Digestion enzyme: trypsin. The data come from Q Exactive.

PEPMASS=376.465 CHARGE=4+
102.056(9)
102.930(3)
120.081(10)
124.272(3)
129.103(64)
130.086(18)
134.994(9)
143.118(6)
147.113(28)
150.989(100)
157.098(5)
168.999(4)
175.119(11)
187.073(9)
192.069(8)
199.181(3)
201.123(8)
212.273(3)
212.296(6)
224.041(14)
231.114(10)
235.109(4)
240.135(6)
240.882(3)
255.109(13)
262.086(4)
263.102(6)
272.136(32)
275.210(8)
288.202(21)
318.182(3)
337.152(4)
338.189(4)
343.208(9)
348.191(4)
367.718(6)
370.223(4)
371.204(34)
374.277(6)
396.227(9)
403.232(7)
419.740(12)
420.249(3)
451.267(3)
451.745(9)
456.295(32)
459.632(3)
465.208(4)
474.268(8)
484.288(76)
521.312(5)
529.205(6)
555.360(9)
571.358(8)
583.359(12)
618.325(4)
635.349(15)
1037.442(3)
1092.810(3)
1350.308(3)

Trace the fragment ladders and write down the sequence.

Precursor (4+) at m/z 376.465: neutral mass 1501.831 Da.

Reading the y ions from the C-terminus, with water plus a proton (19.018) as the start:
y1 147.113: +128.095 = K
y2 275.210: +128.097 = K
y3 374.277: +99.067 = V
y4 521.312: +147.035 = M(+15.99)
y5 635.349: +114.037 = N
Going from the last y ion to the whole peptide (MH+): 867.49 = a gap of unknown composition

For the b series, read from the N-terminus and start from a proton (1.007):
b2 272.136: +271.129 = a gap that could be D + R
b3 371.204: +99.068 = V
b4 484.288: +113.084 = L/I
b5 583.359: +99.071 = V

Between the cleavages of b 583.359 and y 635.349, by the precursor mass: 285.14 = a gap that could be E + R, or V + W

So far the sequence reads (271.129 Da)VLV(285.14 Da)NM[Oxidation]VKK, with masses in place of the unread parts. Read L as L or I.

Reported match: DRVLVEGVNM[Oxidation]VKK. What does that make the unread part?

Gap 271.129 -> DR (271.128)
Gap 285.14 -> EGV (285.132)
The whole peptide comes to 1501.829 Da, against 1501.831 measured.

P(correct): 0.99
Fragment matches: 102.056 = immonium E, 129.103 = y1-H2O+, 130.086 = y1-NH3+, 147.113 = y1+, 255.109 = b2-NH3+, 272.136 = b2+, 275.210 = y2+, 318.182 = y5++, 343.208 = a3+, 348.191 = b6-NH3++, 367.718 = y6++, 371.204 = b3+, 374.277 = y3+, 396.227 = y7++, 451.745 = y8-H2O++, 456.295 = a4+, 484.288 = b4+, 521.312 = y4+, 555.360 = a5+, 571.358 = y5-CH4SO+, 583.359 = b5+, 618.325 = y5-NH3+, 635.349 = y5+